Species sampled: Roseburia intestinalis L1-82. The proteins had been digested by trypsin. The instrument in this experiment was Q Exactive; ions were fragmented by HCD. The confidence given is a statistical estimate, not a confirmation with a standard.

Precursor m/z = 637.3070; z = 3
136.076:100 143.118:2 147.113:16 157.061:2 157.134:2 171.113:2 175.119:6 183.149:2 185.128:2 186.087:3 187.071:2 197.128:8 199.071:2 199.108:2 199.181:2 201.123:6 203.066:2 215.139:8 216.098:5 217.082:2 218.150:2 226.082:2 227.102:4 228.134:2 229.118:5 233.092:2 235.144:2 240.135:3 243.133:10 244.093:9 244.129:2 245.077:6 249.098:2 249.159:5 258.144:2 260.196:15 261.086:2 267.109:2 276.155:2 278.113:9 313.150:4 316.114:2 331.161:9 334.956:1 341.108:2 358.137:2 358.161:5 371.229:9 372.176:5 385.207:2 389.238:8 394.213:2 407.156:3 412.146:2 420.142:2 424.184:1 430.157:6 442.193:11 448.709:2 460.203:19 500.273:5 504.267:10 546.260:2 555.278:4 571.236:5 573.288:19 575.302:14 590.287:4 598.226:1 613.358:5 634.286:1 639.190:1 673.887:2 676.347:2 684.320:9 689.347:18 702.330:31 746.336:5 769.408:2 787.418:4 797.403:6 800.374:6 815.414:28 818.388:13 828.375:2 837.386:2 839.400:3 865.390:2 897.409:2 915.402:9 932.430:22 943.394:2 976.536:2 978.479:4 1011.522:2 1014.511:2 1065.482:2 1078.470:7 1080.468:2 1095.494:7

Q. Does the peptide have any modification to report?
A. No, none to report.

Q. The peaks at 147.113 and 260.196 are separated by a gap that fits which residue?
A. Spacing 113.083 -> leucine or isoleucine (L/I), residue mass 113.084.

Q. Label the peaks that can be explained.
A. 147.113 y1 +K, 260.196 y2 +I, 389.238 y3 +E, 504.267 y4 +D, 575.302 y5 +A, 689.347 y6 +N, 818.388 y7 +E, 932.430 y8 +N, 1095.494 y9 +Y, 203.066 b2 +SD, 331.161 b3 +K, 460.203 b4 +E, 573.288 b5 +I, 702.330 b6 +E, 815.414 b7 +I, 978.479 b8 +Y, 371.229 y3-H2O, 800.374 y7-H2O, 915.402 y8-NH3, 1078.470 y9-NH3, 313.150 b3-H2O, 442.193 b4-H2O, 555.278 b5-H2O, 684.320 b6-H2O, 797.403 b7-H2O, 787.418 a7, 186.087 int NA, 187.071 int AD, 215.139 int EI-CO, 216.098 int NE-CO, 217.082 int DE-CO, 226.082 int NE-H2O, 240.135 int KE-H2O, 243.133 int EI, 244.093 int NE, 244.129 int DK, 245.077 int DE, 258.144 int KE, 278.113 int YN, 316.114 int ADE, 358.137 int NEN, 358.161 int DEI, 372.176 int EIE, 407.156 int YNE, 430.157 int ENAD, 500.273 int KEIE, 136.076 Y immonium

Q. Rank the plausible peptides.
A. SDKEIEIYNENADEIK
Chance of being right: 0.99